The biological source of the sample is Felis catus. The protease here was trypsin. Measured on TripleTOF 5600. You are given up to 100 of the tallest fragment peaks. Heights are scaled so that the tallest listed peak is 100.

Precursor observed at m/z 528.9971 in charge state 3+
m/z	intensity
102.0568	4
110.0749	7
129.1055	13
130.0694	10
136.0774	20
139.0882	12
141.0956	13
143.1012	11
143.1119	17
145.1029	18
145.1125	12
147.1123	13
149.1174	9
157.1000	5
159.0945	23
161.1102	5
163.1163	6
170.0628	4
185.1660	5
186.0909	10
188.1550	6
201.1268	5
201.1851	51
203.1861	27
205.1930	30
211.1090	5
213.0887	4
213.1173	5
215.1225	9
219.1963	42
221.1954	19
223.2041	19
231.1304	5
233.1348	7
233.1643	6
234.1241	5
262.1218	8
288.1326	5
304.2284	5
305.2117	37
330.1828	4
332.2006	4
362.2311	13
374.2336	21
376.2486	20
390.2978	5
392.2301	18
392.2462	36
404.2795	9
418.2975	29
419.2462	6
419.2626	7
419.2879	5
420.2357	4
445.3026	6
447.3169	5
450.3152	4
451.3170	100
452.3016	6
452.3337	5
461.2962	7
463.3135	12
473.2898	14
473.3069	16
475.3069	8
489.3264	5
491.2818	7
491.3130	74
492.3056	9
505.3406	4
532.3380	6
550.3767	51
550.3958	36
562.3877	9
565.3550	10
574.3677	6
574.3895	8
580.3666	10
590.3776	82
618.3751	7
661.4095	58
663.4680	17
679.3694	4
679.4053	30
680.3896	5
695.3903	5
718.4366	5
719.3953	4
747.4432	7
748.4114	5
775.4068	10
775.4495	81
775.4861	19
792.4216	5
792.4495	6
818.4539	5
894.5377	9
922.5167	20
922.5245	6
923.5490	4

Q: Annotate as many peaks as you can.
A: y1 +K[iTRAQ8plex] = 451.3170 | y2 +V = 550.3958 | y3 +I = 663.4680 | b1 +[iTRAQ8plex]-S = 392.2462 | b2 +V = 491.3130 | b3 +V = 590.3776 | b4 +A = 661.4095 | b5 +N = 775.4495 | b6 +F = 922.5245 | b2-H2O = 473.3069 | a2 = 463.3135 | a3 = 562.3877 | a6 = 894.5377 | tag ion = 305.2117

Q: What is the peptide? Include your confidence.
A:
1. [iTRAQ8plex]-SVVANFIVK[iTRAQ8plex] (very high, 99%)

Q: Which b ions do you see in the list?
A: b1, b2, b3, b4, b5 and b6.

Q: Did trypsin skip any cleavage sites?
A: There are none.

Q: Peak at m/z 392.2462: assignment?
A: The signal at m/z 392.2462 corresponds to b1, namely the first residue (S), charge 1+.